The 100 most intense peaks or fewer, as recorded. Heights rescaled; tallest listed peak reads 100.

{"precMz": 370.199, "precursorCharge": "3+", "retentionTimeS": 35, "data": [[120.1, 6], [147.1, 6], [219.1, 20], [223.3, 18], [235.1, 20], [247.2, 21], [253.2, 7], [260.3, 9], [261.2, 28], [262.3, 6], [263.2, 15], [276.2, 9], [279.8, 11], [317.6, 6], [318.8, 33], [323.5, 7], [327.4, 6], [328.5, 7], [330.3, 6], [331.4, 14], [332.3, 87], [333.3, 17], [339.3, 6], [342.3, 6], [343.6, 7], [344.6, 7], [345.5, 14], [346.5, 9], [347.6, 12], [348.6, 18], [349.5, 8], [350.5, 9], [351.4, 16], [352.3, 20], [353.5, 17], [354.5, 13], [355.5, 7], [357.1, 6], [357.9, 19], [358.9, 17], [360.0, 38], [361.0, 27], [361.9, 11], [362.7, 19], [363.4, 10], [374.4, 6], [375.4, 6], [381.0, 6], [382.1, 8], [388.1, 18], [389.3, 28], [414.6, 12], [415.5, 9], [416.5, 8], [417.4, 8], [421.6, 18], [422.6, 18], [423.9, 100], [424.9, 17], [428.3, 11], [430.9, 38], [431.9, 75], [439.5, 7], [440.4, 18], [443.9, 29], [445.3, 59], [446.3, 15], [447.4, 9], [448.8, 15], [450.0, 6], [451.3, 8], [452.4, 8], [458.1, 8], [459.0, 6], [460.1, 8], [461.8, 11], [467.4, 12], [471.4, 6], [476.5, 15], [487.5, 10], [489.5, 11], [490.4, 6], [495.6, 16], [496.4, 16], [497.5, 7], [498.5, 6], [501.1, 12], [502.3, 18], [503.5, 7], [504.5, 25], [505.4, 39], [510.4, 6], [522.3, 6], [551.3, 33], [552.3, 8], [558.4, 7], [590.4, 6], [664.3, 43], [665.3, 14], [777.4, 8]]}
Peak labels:
y1 147.1
y3 261.2
y4 332.3
y5 445.3
y6 558.4
y6 2+ 279.8
y11 2+ 476.5
b6 551.3
b6 2+ 276.2
b7 664.3
b8 777.4
b8 2+ 389.3
y5-NH3 428.3
y5 isotope 446.3
b6 isotope 552.3
b7 isotope 665.3
Call: [Delta:H(2)C(2)]-MGHAGAIIAGGK
Chance of being right: 0.75
Also possible: none of these [0.25]
Observed mass: 1107.575 Da

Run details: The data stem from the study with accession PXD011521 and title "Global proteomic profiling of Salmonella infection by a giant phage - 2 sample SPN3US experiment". Digested with trypsin. The peptides were measured on LTQ Orbitrap Velos. Expect fragment mass errors of up to 0.5 m/z.